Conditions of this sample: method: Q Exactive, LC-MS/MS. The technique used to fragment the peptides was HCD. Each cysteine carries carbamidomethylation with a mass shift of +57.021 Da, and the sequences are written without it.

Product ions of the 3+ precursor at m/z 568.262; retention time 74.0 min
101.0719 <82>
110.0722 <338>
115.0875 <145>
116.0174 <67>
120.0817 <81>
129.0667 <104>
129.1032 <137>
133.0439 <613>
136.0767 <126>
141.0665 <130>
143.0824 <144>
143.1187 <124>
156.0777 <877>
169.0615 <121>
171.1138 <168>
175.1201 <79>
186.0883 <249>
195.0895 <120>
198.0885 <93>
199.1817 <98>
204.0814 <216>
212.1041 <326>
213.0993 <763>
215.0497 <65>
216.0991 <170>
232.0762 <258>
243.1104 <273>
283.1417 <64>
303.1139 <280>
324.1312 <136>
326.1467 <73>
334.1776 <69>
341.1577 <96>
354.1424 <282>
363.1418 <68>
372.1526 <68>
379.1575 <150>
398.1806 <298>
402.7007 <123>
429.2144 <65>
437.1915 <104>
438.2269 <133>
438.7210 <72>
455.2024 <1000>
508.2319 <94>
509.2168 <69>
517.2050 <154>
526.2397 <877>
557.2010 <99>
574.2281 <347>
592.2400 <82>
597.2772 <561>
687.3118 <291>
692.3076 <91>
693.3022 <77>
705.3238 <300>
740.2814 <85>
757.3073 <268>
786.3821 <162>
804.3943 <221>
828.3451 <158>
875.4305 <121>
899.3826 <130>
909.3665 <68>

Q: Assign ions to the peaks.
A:
101.0719 immonium Q
110.0722 immonium H
115.0875 int. AA-CO
129.0667 int. AG
133.0439 immonium C(cam)
136.0767 immonium Y
143.0824 int. AA
143.1187 int. GL-CO
156.0777 y(1)
169.0615 b(2)-H2O
171.1138 int. GL
186.0883 int. GQ
195.0895 y(2)-H2O
204.0814 int. AC-CO
213.0993 y(2)
216.0991 a(3)
232.0762 int. AC
243.1104 int. GGQ
303.1139 int. AAC
324.1312 y(3)-NH3
334.1776 int. YGL
341.1577 y(3)
354.1424 b(4)-H2O
372.1526 b(4)
379.1575 y(8)++
398.1806 y(4)
455.2024 y(5)
509.2168 y(6)-NH3
517.2050 b(5)-H2O
526.2397 y(6)
574.2281 b(6)-H2O
592.2400 b(6)
597.2772 y(7)
687.3118 b(7)-H2O
705.3238 b(7)
740.2814 y(8)-NH3
757.3073 y(8)
786.3821 b(8)-H2O
804.3943 b(8)
828.3451 y(9)
875.4305 b(9)
899.3826 y(10)

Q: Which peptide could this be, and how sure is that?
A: {"EGGQYGLVAACAAGGQGH": 0.99}

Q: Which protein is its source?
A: Trifunctional enzyme subunit beta, mitochondrial (HADHB, P55084), residues 448 to 465.

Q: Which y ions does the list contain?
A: y1, y2, y3, y4, y5, y6, y7, y8, y9 and y10.

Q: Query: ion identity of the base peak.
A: The peak at m/z 455.2024 is y(5): the last 5 residues (GGQGH), charge 1+.

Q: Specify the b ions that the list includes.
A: b4, b6, b7, b8 and b9.